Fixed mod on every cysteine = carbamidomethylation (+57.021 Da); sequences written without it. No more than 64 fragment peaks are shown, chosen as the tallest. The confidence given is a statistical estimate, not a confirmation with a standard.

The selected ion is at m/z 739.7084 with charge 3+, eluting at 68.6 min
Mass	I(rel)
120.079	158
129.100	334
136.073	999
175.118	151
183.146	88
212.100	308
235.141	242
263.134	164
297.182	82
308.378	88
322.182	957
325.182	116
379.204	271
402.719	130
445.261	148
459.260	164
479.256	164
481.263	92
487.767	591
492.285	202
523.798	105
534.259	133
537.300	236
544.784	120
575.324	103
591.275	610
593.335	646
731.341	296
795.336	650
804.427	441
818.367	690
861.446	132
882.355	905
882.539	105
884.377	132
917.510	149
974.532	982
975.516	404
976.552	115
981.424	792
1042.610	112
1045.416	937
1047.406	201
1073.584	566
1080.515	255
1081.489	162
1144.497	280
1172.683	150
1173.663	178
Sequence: IQHLTPNIGVVYSGM[Oxidation]GPDFR (confidence 0.99)
Modifications: oxidation on M15
Error: -0.7 ppm
Backbone bonds with an ion: 14 of 19
Protein's organism: Arabidopsis thaliana
Neutral mass: 2216.103 Da
Peak annotations:
m/z 120.079: imm F
m/z 136.073: imm Y
m/z 175.118: y1
m/z 212.100: internal PN
m/z 322.182: y2
m/z 325.182: internal PNI
m/z 379.204: b3
m/z 402.719: b7++
m/z 459.260: b8++
m/z 479.256: b9-NH3++
m/z 487.767: b9++
m/z 492.285: b4
m/z 534.259: y4
m/z 537.300: b10++
m/z 575.324: b5-H2O
m/z 591.275: y5
m/z 593.335: b5
m/z 731.341: y7-CH4SO
m/z 795.336: y7
m/z 804.427: b7
m/z 818.367: y8-CH4SO
m/z 882.355: y8
m/z 917.510: b8
m/z 974.532: b9
m/z 1045.416: y9
m/z 1073.584: b10
m/z 1144.497: y10
m/z 1172.683: b11

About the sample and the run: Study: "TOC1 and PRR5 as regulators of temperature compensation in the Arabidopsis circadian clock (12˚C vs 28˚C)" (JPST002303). This sample is of Arabidopsis thaliana origin. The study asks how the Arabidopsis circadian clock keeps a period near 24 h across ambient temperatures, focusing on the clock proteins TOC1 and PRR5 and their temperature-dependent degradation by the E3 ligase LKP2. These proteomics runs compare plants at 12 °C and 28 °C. Digestion: trypsin. Fragment spectra were generated by HCD and measured on Orbitrap Exploris 480.